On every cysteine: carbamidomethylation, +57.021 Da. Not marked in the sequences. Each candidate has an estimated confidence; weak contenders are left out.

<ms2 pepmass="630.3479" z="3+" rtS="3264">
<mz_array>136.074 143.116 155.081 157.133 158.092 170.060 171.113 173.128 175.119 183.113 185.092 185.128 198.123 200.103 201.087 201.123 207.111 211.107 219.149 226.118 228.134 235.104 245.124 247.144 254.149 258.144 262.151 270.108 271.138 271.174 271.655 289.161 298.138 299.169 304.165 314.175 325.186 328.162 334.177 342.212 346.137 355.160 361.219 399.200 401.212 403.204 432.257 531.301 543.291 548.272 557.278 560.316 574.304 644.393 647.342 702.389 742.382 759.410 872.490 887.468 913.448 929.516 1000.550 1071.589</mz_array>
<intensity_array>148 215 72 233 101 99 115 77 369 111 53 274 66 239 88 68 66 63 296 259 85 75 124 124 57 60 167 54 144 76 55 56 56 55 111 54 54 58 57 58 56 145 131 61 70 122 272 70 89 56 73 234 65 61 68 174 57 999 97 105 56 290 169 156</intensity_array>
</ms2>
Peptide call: unassigned

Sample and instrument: Protease for the digest: trypsin. The method of fragmentation was HCD.